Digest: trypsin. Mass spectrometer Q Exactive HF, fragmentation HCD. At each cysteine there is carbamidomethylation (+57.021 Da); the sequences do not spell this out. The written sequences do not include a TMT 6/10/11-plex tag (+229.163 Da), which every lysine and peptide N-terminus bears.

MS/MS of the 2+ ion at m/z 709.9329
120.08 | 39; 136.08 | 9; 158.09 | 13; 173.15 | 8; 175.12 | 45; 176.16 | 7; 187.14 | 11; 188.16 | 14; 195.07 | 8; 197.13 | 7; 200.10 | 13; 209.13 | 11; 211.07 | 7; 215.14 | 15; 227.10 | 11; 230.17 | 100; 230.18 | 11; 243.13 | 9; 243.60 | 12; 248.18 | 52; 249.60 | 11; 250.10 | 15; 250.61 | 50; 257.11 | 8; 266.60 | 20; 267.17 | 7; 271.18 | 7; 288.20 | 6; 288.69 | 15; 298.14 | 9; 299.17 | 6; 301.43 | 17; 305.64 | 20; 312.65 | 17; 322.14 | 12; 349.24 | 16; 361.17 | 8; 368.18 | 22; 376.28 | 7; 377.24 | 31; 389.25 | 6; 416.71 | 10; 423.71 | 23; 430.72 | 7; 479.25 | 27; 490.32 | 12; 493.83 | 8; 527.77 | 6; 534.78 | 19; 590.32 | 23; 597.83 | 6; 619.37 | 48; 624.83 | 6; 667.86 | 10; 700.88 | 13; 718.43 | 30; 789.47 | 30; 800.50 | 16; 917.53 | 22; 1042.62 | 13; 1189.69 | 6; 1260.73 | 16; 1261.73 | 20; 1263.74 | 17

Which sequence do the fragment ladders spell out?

Neutral mass 1417.851 Da (precursor m/z 709.9329, 2+).

Take water plus a proton (19.018) as the start and read the y series from the C-terminus:
y1 175.12: +156.10 = R
y2 288.20: +113.08 = L/I
y3 389.25: +101.05 = T
y(n) 800.50: +411.25 = residues not identified by this step
y(n) 1042.62: +242.12 = tentatively E + L/I, or N + Q, order unknown
Mass difference, last y ion to MH+: 376.24 = F with the terminal +229.16

Start at 1.007 (a proton) and follow the b series from the N-terminus:
b1 377.24: +376.23 = F with the terminal +229.16
b2 490.32: +113.08 = L/I
b3 619.37: +129.05 = E
b4 718.43: +99.06 = V
b5 789.47: +71.04 = A
b6 917.53: +128.06 = Q

Between the cleavages of b 917.53 and y 389.25, by the precursor mass: 113.09 = L/I

The spectrum is assigned to FLEVAQITLR, calculated mass 1417.850 Da. Note that the steps do not separate L from I.

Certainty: high
Assigned peaks: 120.08 -> imm. F; 158.09 -> y1-NH3; 175.12 -> y1; 230.17 -> intact tag; 271.18 -> y2-NH3; 288.20 -> y2; 299.17 -> internal VAQ; 349.24 -> a1; 377.24 -> b1; 389.25 -> y3; 490.32 -> b2; 619.37 -> b3; 718.43 -> b4; 789.47 -> b5; 800.50 -> y7; 917.53 -> b6; 1042.62 -> y9